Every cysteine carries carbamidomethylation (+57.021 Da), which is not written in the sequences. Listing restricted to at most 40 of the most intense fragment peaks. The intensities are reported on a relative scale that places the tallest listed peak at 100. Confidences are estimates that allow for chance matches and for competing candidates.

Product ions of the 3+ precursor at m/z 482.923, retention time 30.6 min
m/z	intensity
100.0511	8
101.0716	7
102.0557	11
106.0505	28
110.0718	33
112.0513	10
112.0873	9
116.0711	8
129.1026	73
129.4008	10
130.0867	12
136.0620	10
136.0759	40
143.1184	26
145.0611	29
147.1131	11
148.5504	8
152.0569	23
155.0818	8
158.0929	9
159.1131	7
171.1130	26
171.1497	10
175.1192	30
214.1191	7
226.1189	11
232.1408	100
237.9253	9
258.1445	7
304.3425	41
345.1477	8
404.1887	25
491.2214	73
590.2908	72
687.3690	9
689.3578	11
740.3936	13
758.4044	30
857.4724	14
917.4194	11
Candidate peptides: {"KTSPTATAVVSGDGR": 0.99}
Modifications: none | Calculated monoisotopic mass: 1445.7474 Da | Matched intensity: 54% | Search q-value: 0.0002 | Precursor neutral mass: 1445.747 Da | Residues the ladder does not order: K1-T5, A6-T7, G12-D13
Interpreted peaks: 112.0873 = Imm-R-17, 143.1184 = internal-AV-28, 145.0611 = internal-SG, 158.0929 = y1-17, 171.1130 = internal-AV, 175.1192 = y1, 232.1408 = y2, 258.1445 = b5^2, 404.1887 = y4, 491.2214 = y5, 590.2908 = y6, 687.3690 = b7, 689.3578 = y7, 740.3936 = b8-18, 758.4044 = b8, 857.4724 = b9

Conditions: Enzyme: trypsin. MS used: Q Exactive.